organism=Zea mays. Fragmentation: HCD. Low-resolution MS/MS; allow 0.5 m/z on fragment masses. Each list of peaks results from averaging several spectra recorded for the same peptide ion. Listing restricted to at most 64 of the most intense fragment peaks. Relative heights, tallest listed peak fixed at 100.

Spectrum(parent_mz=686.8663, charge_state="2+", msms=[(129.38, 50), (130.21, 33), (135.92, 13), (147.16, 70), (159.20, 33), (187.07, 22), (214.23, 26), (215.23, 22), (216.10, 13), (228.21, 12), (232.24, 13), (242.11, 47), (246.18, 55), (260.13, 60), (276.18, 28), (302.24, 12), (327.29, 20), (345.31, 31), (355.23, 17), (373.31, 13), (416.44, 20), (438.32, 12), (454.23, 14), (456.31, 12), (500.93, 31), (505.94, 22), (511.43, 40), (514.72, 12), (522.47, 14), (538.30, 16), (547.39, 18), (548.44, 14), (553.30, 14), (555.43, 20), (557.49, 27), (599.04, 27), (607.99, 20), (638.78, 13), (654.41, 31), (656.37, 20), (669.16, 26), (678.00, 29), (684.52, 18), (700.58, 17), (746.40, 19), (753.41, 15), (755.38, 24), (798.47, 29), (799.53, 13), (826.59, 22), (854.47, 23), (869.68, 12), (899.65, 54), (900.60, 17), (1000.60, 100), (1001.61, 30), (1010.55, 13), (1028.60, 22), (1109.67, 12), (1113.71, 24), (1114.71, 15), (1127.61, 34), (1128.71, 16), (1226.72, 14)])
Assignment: TGTLTTNHMAVVK
Match probability: 99%
Bond coverage: 11 of 12
Stretches of unproven order: T1-G2
Marked peaks: y1 (147.16) | y2 (246.18) | y3 (345.31) | y4 (416.44) | y5 (547.39) | y6 (684.52) | y7 (798.47) | y8 (899.65) | y9 (1000.60) | y9++ (500.93) | y10 (1113.71) | y11++ (607.99) | b2 (159.20) | b3 (260.13) | b4 (373.31) | b8 (826.59) | b10 (1028.60) | b11 (1127.61) | b12 (1226.72) | y2-H2O (228.21) | y3-H2O (327.29) | b3-H2O (242.11) | b4-H2O (355.23) | b5-H2O (456.31) | b10-H2O (1010.55) | b11-H2O (1109.67) | a3 (232.24) | y10++ or b6-H2O (557.49) | prec-H2O++ (678.00) | y7 isotope (799.53) | y8 isotope (900.60) | y9 isotope (1001.61) | y10 isotope (1114.71) | b11 isotope (1128.71)